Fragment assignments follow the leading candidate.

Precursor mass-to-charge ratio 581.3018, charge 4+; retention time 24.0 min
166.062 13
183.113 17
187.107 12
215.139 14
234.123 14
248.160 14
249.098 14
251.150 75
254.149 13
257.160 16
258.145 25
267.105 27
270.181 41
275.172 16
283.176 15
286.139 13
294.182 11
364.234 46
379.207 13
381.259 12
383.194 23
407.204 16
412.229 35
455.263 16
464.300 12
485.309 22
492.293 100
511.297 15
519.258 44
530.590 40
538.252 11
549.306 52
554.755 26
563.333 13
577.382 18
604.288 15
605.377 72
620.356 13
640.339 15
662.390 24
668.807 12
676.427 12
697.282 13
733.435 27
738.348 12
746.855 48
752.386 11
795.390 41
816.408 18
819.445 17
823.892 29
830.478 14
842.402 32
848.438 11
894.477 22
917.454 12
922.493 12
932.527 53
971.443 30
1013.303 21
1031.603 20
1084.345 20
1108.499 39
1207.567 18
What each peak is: y2 (275.17); y3 (412.23); y4 (511.30); y5 (640.34); y7 (842.40); y8 (971.44); y9 (1108.50); y9 2+ (554.76); y10 (1207.57); y10 2+ (604.29); y11 2+ (668.81); y13 2+ (746.86); y14 3+ (530.59); y15 2+ (823.89); b2 (251.15); b3 (364.23); b4 (492.29); b5 (605.38); b7 (733.44); y2-H2O (257.16); y2-NH3 (258.15); y6-NH3 (738.35); b11-H2O 2+ (549.31); a4 (464.30); a5 (577.38); internal PGV (254.15); internal GVE (286.14); internal HIQ (379.21); internal PGVE (383.19)
Sequence: IHIQLAGPGVEVHESDEVHQK
Reliability: 99%
Molecular formula: C101H160N30O33
Calculated mass: 2321.1764 Da
Explained intensity: 57%
Cleavages seen: 16 of 20
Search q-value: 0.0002
Precursor neutral mass: 2321.178 Da
Stretches of unproven order: I1-H2, G9-V10, S15-D16, Q20-K21

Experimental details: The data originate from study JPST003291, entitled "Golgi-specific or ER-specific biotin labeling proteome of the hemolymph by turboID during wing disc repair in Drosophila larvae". The material is from Drosophila melanogaster. Sample conditions: material: larval hemolymph; genotype: fat body Mgat2-V5-TurboID (Golgi-targeted); treatment: wing disc ablation. The sample was digested using trypsin. Run on Q Exactive, fragmented with HCD.